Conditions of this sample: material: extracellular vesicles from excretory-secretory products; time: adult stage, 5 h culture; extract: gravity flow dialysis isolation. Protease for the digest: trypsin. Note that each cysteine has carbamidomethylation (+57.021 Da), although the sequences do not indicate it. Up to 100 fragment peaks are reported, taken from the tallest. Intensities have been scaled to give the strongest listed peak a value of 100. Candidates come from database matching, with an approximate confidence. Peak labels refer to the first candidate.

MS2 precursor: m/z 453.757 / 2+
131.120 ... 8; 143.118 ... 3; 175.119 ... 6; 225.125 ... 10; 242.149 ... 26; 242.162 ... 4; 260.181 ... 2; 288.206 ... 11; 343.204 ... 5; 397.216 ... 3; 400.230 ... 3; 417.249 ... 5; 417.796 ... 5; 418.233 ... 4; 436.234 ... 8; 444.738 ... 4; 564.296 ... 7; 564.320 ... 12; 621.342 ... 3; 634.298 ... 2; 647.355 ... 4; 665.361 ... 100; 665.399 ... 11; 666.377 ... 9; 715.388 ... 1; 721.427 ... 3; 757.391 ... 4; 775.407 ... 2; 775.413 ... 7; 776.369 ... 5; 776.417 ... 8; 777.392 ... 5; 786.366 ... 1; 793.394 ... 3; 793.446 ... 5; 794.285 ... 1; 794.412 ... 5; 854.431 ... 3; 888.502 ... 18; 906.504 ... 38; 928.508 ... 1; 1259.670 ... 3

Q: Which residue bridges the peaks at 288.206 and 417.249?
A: A difference of 129.043 is observed; it matches glutamate (E), residue mass 129.043.

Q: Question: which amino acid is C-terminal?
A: Arginine, written R.

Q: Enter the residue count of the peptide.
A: Peptide length = 7 residues.

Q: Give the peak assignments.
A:
- y_1, 175.119
- b_2-NH3, 225.125
- b_2, 242.149
- y_2, 288.206
- b_3, 343.204
- y_6^2, 397.216
- y_3, 417.249
- y_4, 564.320
- y_5-H2O, 647.355
- y_5, 665.361
- y_6-H2O, 775.407

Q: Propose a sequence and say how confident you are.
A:
#1 LQTFELR [99%]

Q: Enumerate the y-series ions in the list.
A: y1, y2, y3, y4, y5 and y6.

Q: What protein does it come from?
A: HECT-type E3 ubiquitin transferase (D915_007476, A0A4E0RLY9), residues 81 to 87.